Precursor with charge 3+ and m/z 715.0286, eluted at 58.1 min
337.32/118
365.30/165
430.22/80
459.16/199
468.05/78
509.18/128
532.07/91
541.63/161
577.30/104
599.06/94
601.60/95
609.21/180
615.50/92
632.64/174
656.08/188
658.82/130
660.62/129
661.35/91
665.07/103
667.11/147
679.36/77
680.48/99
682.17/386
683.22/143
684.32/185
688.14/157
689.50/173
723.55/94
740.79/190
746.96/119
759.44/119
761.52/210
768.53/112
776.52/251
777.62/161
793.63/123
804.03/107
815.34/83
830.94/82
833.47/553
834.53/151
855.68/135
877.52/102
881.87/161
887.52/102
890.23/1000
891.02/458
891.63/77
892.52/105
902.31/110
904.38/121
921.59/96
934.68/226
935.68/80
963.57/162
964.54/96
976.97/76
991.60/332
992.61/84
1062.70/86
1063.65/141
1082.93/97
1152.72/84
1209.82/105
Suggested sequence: VAGHPESDVVAFTGSTEVGKR (prob. 99%)
Mods: none
Calculated mass: 2142.0705 Da
Precursor mass error: -3.1 ppm
Intensity explained: 45%
Cleavages seen: 8 of 20
Stretches of unproven order: A2-H4, P5-V10, T16-R21
Annotated peaks: y6 = 689.50, y7 = 776.52, y8 = 833.47, y9 = 934.68, y9++ = 468.05, y10++ = 541.63, y11 = 1152.72, y17++ = 890.23, y20+++ = 682.17, b4 = 365.30, b10 = 991.60, b11 = 1062.70, b11++ = 532.07, b12 = 1209.82, b13++ = 656.08, a4 = 337.32, b9 or b18++ = 892.52, y7 13C = 777.62, y8 13C = 834.53, y9 13C = 935.68, b10 13C = 992.61

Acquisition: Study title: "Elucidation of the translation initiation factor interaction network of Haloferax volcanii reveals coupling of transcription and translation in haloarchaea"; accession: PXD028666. Organism: Haloferax volcanii. Sample details: material: cytoplasmic extract, nickel affinity eluate; extract: His6-tag co-affinity isolation, tryptic digest. The protease here was trypsin. The instrument was LTQ Orbitrap Velos, and the fragmentation method was CID. Expect fragment mass errors of up to 0.5 m/z.